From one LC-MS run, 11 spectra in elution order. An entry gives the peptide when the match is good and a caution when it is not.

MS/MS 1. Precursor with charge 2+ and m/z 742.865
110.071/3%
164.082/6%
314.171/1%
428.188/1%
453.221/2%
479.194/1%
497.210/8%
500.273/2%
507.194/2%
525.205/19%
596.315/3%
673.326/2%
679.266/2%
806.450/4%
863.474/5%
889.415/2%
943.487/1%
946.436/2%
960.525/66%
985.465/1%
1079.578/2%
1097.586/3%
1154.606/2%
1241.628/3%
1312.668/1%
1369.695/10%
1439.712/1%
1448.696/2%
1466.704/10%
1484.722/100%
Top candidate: DGASGHPGPIGPP(ox)GPR
ID confidence: leaning
Fragment ions:
110.071 immonium H
497.210 a6
507.194 b6-H2O
525.205 b6
596.315 y6
806.450 y8
863.474 y9
889.415 b10
946.436 b11
960.525 y10
1097.586 y11
1154.606 y12
1241.628 y13
1312.668 y14
1369.695 y15
1484.722 precursor

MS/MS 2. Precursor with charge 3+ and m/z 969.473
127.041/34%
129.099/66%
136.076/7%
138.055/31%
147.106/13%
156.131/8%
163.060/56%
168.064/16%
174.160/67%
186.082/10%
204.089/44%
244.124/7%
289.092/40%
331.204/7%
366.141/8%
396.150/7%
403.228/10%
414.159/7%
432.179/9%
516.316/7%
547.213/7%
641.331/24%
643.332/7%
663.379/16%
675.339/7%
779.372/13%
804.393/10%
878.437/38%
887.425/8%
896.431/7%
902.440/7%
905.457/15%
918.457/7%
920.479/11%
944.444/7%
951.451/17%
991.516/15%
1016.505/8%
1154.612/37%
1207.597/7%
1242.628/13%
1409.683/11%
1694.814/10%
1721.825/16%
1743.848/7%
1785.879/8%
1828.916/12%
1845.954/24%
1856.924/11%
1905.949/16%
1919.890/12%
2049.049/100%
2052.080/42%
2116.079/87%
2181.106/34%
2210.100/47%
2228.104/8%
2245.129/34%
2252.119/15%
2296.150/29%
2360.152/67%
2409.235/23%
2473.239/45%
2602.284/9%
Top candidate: AGSSELDEPIAIRPTSETVM(ox)YPYYAK with an M+2 precursor
ID confidence: fairly confident
Could also be: AGSSELDEPIAIRP(ox)TSETVMYPYYAK with an M+2 precursor (doubtful)
The doubt is over which residue is modified.
Modified residues: oxidation on M20
Monoisotopic mass: 2903.3899 Da
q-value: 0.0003
Fragment ions (top candidate):
136.076 immonium Y
414.159 b5-H2O
641.331 y5
804.393 y6
1721.825 y14
1905.949 y16
2052.080 y18-CH4SO
2116.079 y18
2228.104 y19-NH3
2245.129 y19
2296.150 y20-CH4SO
2360.152 y20
2409.235 y21-CH4SO
2473.239 y21
2602.284 y22

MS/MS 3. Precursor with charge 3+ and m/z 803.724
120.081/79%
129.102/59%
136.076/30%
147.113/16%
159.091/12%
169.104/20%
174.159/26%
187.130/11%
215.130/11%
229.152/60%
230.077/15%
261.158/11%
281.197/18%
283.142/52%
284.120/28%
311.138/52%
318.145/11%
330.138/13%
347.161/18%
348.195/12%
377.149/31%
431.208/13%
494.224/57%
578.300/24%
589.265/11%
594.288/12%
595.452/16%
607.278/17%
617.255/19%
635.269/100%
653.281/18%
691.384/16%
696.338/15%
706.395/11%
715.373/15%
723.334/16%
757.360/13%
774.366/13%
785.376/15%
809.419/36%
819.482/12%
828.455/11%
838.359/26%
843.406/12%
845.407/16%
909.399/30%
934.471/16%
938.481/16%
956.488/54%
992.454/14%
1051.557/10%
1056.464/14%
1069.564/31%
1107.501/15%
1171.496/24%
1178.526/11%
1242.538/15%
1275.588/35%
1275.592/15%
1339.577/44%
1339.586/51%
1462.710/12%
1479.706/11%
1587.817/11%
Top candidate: YSKPGYIFIPADFADEM(ox)VSNK with an M+1 precursor
ID confidence: confident
Modified residues: oxidation on M17
Monoisotopic mass: 2407.1406 Da
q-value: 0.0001
Fragment ions:
120.081 immonium F
129.102 y1-H2O
136.076 immonium Y
147.113 y1
215.130 y4-H2O++
261.158 y2
318.145 internal-PGY
578.300 internal-PGYIF
594.288 y5
617.255 internal-PADFAD
691.384 internal-PGYIFI
696.338 b6
723.334 y6
774.366 y7-CH4SO
809.419 b7
838.359 y7
843.406 b15++
909.399 y8
938.481 b8-H2O
956.488 b8
1051.557 b9-H2O
1056.464 y9
1069.564 b9
1107.501 y10-CH4SO
1171.496 y10
1178.526 y11-CH4SO
1242.538 y11
1275.588 y12-CH4SO
1339.586 y12

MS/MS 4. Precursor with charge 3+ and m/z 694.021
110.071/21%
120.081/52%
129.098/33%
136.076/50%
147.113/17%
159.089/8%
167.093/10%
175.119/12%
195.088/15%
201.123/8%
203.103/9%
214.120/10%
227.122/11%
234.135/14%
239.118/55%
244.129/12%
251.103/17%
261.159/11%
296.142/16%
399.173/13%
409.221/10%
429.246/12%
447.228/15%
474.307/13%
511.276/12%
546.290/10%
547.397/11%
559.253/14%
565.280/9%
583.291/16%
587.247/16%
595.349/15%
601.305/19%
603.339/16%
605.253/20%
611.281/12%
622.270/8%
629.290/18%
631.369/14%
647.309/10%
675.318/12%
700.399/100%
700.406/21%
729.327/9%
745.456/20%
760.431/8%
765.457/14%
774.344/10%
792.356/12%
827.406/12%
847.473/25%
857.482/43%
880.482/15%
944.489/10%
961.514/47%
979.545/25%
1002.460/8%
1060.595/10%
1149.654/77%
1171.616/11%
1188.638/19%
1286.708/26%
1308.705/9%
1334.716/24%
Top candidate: YINEGNTVGAVNFPEVSLR with an M+1 precursor
ID confidence: confident
Modified residues: none
Monoisotopic mass: 2078.0433 Da
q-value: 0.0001
Fragment ions:
120.081 immonium F
136.076 immonium Y
175.119 y1
474.307 y4
559.253 b5-H2O
603.339 y5
700.399 y6
774.344 b7-H2O
792.356 b7
847.473 y7
944.489 y8-NH3
961.514 y8
1002.460 b10-NH3
1060.595 y9
1171.616 y11-NH3
1188.638 y11

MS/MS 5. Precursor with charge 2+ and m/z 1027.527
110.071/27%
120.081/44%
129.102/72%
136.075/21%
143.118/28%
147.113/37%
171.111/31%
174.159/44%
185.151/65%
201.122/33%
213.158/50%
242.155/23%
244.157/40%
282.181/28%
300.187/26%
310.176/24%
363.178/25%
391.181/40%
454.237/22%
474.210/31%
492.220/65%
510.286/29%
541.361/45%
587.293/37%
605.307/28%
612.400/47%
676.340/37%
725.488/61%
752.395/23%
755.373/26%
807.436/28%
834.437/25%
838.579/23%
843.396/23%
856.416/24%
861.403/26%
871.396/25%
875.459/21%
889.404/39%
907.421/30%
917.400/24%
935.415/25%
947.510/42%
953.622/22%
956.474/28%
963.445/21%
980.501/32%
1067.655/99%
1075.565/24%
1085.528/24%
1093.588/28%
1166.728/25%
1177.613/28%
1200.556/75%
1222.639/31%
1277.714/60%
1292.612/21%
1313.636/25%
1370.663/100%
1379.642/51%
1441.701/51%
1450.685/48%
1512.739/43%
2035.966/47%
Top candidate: VLSLEAAGIDQTTYNSIMK
ID confidence: confident
Modified residues: none
Monoisotopic mass: 2053.0402 Da
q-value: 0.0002
Fragment ions:
129.102 y1-H2O
136.075 immonium Y
147.113 y1
213.158 b2
282.181 b3-H2O
300.187 b3
755.373 y6
856.416 y7
1085.528 y9
1200.556 y10
1313.636 y11
1370.663 y12
1441.701 y13
1512.739 y14

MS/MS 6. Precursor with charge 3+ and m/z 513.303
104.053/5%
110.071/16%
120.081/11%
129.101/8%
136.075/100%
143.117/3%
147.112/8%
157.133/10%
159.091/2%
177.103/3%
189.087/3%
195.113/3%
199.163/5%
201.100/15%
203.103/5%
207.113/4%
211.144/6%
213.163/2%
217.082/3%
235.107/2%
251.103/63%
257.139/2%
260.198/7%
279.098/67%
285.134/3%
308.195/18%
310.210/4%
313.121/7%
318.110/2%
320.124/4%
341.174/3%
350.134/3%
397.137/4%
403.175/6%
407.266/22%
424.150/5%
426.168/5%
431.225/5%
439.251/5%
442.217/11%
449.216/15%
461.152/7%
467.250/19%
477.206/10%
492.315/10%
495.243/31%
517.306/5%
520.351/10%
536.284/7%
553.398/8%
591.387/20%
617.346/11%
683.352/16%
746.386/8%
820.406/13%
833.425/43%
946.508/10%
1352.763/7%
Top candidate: LAPPLVISEEDLLK with an M+1 precursor
ID confidence: confident
Modified residues: none
Monoisotopic mass: 1535.8811 Da
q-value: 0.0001
Fragment ions:
129.101 y1-H2O
147.112 y1
157.133 a2
260.198 y2
492.315 b5
591.387 b6
617.346 y5
746.386 y6
833.425 y7
946.508 y8
1352.763 y12

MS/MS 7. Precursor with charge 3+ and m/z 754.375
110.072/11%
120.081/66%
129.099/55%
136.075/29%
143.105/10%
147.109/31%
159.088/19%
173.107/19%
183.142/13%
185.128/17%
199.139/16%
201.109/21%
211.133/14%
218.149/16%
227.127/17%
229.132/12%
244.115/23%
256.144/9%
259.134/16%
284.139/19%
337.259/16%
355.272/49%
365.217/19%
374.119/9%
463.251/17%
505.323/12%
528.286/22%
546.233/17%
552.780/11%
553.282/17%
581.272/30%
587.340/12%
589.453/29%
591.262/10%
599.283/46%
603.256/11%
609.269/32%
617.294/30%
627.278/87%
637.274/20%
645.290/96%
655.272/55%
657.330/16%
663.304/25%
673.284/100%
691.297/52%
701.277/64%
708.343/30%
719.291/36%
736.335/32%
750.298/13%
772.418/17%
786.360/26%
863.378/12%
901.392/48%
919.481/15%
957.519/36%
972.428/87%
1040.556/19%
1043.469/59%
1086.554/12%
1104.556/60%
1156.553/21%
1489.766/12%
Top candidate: KLLPWFDGM(ox)LAADEEYFAK with an M+1 precursor
ID confidence: confident
Modified residues: oxidation on M9
Monoisotopic mass: 2259.0922 Da
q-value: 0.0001
Fragment ions:
120.081 immonium F
136.075 immonium Y
218.149 y2
337.259 b3-H2O
355.272 b3
365.217 y3
374.119 internal-DEE
528.286 y4
546.233 internal-PWFD
552.780 b9++
553.282 b9++ 13C
603.256 internal-PWFDG
657.330 y5
786.360 y6
901.392 y7
957.519 b8
972.428 y8
1040.556 b9-CH4SO
1043.469 y9
1086.554 b9-H2O
1104.556 b9
1156.553 y10

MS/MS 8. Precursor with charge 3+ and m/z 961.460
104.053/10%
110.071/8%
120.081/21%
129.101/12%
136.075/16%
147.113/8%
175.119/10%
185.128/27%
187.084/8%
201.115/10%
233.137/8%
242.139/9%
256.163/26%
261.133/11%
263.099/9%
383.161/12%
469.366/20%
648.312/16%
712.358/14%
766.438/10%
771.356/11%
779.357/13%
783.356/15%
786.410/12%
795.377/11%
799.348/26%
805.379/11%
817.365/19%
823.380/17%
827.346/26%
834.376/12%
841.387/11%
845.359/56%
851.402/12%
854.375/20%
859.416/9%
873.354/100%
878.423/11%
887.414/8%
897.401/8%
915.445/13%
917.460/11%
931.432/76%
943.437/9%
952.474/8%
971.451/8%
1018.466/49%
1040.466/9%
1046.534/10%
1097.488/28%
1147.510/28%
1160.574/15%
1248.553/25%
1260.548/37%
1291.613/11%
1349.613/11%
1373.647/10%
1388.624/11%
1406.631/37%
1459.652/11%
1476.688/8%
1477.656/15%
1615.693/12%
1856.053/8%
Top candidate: AIALGASTVMMGGMLAGTTESPGEYFYR with an M+1 precursor
ID confidence: confident
Modified residues: none
Monoisotopic mass: 2880.3496 Da
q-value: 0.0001
Fragment ions:
104.053 immonium M
120.081 immonium F
136.075 immonium Y
175.119 y1
185.128 b2
256.163 b3
648.312 y4
766.438 b9-H2O
817.365 y6-NH3
834.376 y6
931.432 y7
1018.466 y8
1040.466 y19-H2O++
1046.534 b11
1147.510 y9
1160.574 b13
1248.553 y10
1291.613 b14
1349.613 y11
1388.624 y12-H2O
1406.631 y12
1459.652 y13-H2O
1477.656 y13

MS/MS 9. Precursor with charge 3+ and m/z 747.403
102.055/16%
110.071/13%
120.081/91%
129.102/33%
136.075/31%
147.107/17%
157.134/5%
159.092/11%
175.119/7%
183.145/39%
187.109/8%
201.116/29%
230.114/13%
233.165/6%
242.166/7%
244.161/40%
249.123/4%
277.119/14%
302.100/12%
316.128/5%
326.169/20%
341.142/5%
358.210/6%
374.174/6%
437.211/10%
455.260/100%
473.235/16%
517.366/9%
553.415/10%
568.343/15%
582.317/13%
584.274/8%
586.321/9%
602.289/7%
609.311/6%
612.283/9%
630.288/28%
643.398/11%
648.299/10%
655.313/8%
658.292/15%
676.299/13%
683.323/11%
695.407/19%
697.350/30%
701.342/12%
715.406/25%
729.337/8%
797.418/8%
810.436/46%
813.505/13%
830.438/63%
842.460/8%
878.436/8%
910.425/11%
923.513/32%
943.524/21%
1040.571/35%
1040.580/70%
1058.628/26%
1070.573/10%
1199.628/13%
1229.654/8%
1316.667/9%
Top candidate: DIKPENLLFEPIDFIPNPK with an M+1 precursor
ID confidence: confident
Modified residues: none
Monoisotopic mass: 2238.1936 Da
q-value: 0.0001
Fragment ions:
102.055 immonium E
120.081 immonium F
129.102 y1-H2O
244.161 y2
249.123 internal-FE-CO
277.119 internal-FE
326.169 internal-PID
341.142 internal-PEN
358.210 y3
455.260 y4
473.235 internal-PIDF
568.343 y5
586.321 internal-PIDFI
697.350 b6
715.406 y6
810.436 b7
830.438 y7
923.513 b8
943.524 y8
1040.580 y9
1070.573 b9
1199.628 b10
1316.667 y11

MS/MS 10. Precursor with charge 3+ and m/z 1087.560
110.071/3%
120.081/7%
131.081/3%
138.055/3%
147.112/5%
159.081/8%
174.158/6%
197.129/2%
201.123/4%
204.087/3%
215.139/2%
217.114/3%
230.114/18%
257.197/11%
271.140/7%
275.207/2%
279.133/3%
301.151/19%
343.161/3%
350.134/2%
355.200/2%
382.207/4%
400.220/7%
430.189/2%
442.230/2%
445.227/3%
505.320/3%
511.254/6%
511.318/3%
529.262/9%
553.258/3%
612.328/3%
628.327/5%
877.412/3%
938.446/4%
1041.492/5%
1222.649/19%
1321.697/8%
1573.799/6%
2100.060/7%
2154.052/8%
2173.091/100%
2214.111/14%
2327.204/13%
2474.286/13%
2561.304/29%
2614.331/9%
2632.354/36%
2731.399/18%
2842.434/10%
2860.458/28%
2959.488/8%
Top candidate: SAAAVEVASFLNGNIIEHDVPEEFFANLKK with an M+1 precursor
ID confidence: confident
Modified residues: none
Monoisotopic mass: 3258.6561 Da
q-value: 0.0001
Fragment ions:
110.071 immonium H
120.081 immonium F
131.081 a2
147.112 y1
197.129 internal-VP
230.114 b3
257.197 y2-H2O
275.207 y2
301.151 b4
382.207 b5-H2O
400.220 b5
511.254 b6-H2O
529.262 b6
628.327 b7
1222.649 y10
1321.697 y11
1573.799 y13
2100.060 y18
2214.111 y19
2327.204 y20
2474.286 y21
2561.304 y22
2614.331 y23-H2O
2632.354 y23
2731.399 y24
2842.434 y25-H2O
2860.458 y25
2959.488 y26

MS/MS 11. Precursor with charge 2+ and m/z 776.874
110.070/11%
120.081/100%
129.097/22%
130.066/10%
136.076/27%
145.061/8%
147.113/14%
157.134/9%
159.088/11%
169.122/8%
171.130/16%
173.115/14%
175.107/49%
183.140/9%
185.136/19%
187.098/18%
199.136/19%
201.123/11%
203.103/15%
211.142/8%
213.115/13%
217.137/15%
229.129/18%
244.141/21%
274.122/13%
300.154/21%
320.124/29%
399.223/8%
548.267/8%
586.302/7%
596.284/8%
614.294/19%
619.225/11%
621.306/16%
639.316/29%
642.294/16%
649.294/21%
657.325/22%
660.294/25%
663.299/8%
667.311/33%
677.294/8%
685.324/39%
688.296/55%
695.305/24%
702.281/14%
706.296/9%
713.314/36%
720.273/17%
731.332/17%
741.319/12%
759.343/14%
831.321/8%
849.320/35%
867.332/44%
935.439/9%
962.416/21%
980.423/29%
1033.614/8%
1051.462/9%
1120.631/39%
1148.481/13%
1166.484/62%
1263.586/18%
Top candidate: SGETEDTFIADLVVG
ID confidence: confident
Modified residues: none
Monoisotopic mass: 1551.7304 Da
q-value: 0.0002
Fragment ions:
120.081 immonium F
145.061 b2
175.107 y2
300.154 internal-IAD
399.223 internal-ADLV
619.225 b6
720.273 b7
849.320 b8-H2O
867.332 b8
962.416 b9-H2O
980.423 b9
1051.462 b10
1148.481 b11-H2O
1166.484 b11

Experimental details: Protease: trypsin.